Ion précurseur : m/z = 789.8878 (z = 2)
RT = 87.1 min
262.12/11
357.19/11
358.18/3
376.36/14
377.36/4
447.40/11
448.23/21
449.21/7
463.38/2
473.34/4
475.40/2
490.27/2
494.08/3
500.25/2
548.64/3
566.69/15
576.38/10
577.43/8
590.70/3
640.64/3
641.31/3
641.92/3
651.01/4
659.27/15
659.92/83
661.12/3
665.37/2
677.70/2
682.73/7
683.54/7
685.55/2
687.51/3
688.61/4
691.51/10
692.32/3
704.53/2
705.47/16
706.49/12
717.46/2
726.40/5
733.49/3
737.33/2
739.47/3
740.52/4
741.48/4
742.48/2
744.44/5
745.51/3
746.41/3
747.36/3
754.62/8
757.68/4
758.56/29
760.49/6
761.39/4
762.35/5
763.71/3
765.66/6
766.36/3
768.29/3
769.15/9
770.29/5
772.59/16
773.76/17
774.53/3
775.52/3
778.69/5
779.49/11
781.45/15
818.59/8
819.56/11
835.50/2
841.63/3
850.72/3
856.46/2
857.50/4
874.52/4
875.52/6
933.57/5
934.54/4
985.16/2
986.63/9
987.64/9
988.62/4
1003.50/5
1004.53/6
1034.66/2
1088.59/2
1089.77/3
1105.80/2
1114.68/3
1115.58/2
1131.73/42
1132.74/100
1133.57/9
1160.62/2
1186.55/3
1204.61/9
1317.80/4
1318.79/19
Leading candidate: TC[+57.0215]WPTDLEEAK[+229.1629]
Posterior probability: 99%
Mods: carbamidomethylation on C2 and a TMT 6/10/11-plex tag on K11
Chemical formula: C66[13C]4H108N15[15N]O23S
Calculated mass: 1577.7598 Da
Matched intensity: 39%
Protein: Exportin-5 (XPO5, Q9HAV4)
Species: Homo sapiens
Precursor neutral mass: 1577.761 Da
Matched peaks:
ion	m/z
y1	376.36
y2	447.40
y3	576.38
y4	705.47
y5	818.59
y6	933.57
y7	1034.66
y8	1131.73
y8++	566.69
y9	1317.80
y9++	659.27
b2	262.12
b3	448.23
b6	761.39
b7	874.52
b8	1003.50
b9	1132.74
y4-H2O	687.51
y8-NH3	1114.68
b7-H2O	856.46
y1 M+1	377.36
b3 M+1	449.21
b9 M+1	1133.57

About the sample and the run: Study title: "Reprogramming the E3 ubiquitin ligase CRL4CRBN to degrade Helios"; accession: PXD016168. Derived from Homo sapiens. Conditions of this sample: run type: fraction series; strain: Jurkat; material: cells; health: T-cell acute lymphoblastic leukemia cell line; time: 4 hours; tmt channels: vehicle (DMSO) x3, ALV1 1 µM, ALV2 1 µM; fraction: 18. The peptides result from digestion with trypsin. Instrument: Orbitrap Fusion Lumos (fragmentation by CID). Fragment m/z values are accurate only to about 0.5.